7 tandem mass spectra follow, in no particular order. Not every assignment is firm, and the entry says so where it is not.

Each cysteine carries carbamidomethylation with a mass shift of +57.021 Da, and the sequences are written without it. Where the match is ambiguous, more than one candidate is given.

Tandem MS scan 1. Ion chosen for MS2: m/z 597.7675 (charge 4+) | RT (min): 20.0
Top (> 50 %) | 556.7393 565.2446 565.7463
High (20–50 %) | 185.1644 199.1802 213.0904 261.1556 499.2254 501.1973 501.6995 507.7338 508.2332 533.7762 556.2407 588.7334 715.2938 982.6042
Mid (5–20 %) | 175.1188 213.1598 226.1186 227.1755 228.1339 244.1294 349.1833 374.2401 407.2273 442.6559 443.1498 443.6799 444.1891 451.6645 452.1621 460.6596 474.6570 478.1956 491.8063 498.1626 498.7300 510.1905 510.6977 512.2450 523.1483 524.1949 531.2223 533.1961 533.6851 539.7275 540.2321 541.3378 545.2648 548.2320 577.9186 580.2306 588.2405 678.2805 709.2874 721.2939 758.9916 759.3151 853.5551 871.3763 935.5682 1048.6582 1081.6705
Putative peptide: LLEGEDAHLSSQQASGQSYSSR plus a potassium ion in place of a proton (+37.956 Da), site not determined [about even]
Ions assigned: 175.1188 (y1); 199.1802 (a2); 227.1755 (b2); 349.1833 (y3); 512.2450 (y4); 580.2306 (b5); 715.2938 (b13-NH3^2+); 721.2939 (y20^3+); 758.9916 (y21^3+); 871.3763 (y8)

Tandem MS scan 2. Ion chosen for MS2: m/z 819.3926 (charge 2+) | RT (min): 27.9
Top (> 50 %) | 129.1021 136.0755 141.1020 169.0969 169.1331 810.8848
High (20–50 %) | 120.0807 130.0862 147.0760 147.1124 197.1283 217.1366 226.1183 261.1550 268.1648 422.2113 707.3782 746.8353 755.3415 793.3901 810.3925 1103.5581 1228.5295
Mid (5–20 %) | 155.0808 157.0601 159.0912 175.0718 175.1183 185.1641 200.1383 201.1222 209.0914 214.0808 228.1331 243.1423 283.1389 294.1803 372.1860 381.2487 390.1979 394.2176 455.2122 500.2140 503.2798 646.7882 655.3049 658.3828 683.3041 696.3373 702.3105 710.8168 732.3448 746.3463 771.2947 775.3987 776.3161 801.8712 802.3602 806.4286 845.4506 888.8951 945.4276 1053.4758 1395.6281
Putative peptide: NKLNDLEDALQQAK plus a calcium ion in place of two protons (+37.947 Da), site not determined [about even]
Ions assigned: 129.1021 (y1-H2O); 130.0862 (y1-NH3); 147.1124 (y1); 200.1383 (y2-H2O); 201.1222 (y2-NH3); 226.1183 (b2-NH3); 243.1423 (b2); 646.7882 (b11^2+); 658.3828 (y6); 702.3105 (b12-NH3^2+); 710.8168 (b12^2+); 746.3463 (b13^2+); 810.3925 (precursor-H2O^2+); 810.8848 (precursor-NH3^2+); 1053.4758 (y9); 1395.6281 (y12)

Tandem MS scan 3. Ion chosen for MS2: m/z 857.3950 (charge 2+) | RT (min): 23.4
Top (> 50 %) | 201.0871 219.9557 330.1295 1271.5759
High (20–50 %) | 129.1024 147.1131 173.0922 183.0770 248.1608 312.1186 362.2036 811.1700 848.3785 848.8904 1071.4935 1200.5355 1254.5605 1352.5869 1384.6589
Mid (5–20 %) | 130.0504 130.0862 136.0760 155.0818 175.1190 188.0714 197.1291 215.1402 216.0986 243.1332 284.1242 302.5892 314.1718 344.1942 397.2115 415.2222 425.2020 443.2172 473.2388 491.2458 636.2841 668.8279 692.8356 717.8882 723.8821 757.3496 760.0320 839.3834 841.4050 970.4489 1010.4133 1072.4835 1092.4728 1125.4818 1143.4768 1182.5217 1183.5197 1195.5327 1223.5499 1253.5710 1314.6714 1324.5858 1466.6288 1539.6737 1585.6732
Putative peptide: no peptide assigned

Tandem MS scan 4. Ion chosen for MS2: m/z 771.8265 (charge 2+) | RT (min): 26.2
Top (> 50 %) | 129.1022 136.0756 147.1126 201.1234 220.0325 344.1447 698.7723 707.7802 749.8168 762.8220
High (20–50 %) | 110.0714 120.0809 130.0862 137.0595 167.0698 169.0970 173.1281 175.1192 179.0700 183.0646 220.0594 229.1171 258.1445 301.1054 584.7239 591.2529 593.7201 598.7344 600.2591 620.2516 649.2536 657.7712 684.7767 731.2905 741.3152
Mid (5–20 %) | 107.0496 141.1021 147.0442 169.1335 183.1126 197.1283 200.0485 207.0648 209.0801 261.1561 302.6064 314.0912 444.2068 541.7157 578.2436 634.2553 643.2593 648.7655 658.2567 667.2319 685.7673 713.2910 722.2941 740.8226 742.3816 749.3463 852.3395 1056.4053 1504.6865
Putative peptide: VEDVTEELENAEK + a calcium ion in place of two protons (+37.947 Da) (site open) [about even]
Ions assigned: 129.1022 (y1-H2O); 130.0862 (y1-NH3); 147.1126 (y1); 201.1234 (a2); 229.1171 (b2); 258.1445 (y2-H2O); 344.1447 (b3); 444.2068 (y4-NH3); 541.7157 (y9-H2O^2+); 591.2529 (y10-H2O^2+); 600.2591 (y10^2+); 648.7655 (y11-H2O^2+); 649.2536 (y11-NH3^2+); 657.7712 (y11^2+); 713.2910 (y12-H2O^2+); 722.2941 (y12^2+); 741.3152 (y6); 762.8220 (precursor-H2O^2+); 852.3395 (y7-H2O)

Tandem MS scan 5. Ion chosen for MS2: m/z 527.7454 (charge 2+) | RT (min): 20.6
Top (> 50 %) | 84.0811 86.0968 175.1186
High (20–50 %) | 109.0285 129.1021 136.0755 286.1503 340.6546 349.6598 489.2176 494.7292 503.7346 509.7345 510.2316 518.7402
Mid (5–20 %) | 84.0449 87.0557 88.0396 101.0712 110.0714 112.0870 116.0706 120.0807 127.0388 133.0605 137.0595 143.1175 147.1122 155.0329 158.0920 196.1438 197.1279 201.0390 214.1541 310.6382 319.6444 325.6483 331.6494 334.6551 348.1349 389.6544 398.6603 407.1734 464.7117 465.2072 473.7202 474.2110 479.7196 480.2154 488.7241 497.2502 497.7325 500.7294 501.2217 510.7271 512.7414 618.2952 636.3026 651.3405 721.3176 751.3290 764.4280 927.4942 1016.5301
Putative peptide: no confident match

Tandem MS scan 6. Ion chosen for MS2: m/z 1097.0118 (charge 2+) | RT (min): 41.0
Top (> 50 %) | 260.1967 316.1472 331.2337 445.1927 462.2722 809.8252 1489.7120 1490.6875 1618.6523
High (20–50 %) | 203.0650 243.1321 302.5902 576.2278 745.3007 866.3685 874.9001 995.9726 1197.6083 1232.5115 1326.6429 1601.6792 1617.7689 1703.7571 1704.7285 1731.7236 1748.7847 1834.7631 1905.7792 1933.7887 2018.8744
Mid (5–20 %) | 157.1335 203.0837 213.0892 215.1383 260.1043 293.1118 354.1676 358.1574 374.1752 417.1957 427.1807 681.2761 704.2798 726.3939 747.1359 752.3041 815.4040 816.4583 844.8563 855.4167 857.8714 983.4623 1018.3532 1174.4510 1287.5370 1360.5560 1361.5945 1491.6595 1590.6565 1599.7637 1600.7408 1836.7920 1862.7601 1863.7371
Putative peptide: SDLEMQYETLQEELMALK and a sodium ion in place of a proton (+21.982 Da), position not fixed by the fragments [highly likely]
Ions assigned: 203.0650 (b2); 203.0837 (MA internal); 215.1383 (TL internal); 243.1321 (LE internal); 260.1043 (MQ internal); 260.1967 (y2); 293.1118 (YE internal); 316.1472 (b3); 331.2337 (y3); 358.1574 (DLE internal); 417.1957 (a4); 427.1807 (b4-H2O); 445.1927 (b4); 462.2722 (y4); 576.2278 (b5); 704.2798 (b6); 726.3939 (y6); 855.4167 (y7); 874.9001 (y14^2+); 983.4623 (y8); 995.9726 (y16^2+); 1197.6083 (y10); 1326.6429 (y11); 1489.7120 (y12); 1590.6565 (a13); 1599.7637 (y13-H2O); 1600.7408 (y13-NH3); 1617.7689 (y13); 1618.6523 (b13); 1731.7236 (b14); 1748.7847 (y14); 1834.7631 (a15); 1862.7601 (b15); 1933.7887 (b16)

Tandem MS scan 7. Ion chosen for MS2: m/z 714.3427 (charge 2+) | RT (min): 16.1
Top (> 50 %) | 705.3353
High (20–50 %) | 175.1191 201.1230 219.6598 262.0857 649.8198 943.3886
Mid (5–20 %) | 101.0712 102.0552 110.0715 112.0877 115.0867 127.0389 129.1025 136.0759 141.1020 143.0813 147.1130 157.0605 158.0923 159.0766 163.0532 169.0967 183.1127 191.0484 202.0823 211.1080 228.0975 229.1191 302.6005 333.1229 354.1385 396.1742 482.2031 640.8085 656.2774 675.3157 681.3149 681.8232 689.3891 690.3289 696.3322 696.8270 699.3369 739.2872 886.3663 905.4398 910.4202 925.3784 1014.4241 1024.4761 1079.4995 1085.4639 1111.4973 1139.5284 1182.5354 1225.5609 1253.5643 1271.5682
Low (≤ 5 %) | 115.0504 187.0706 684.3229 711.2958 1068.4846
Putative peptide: unidentified

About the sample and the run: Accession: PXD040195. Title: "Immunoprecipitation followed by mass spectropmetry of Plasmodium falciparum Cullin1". The sample under study is from Plasmodium falciparum 3D7. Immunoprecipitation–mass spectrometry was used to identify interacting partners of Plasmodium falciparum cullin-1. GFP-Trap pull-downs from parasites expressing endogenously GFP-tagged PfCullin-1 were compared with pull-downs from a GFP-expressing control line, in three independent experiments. Saponin-isolated parasites lysed in NP-40 buffer; GFP-Trap immunoprecipitation; SDS elution, short SDS-PAGE stacking, in-gel trypsin digestion; LC-MS/MS on Q Exactive HF with HCD fragmentation. The sample: material: parasite lysate (asexual erythrocytic stages); genotype: PfCullin-1 GFP knock-in; treatment: GFP-Trap immunoprecipitation; time: asynchronous culture; medium: RPMI 1640-albumax with human erythrocytes; extract: GFP-Trap eluate, in-gel tryptic digest. Proteolytic enzyme: trypsin. The measurements used Q Exactive HF as the mass spectrometer and HCD for fragmentation.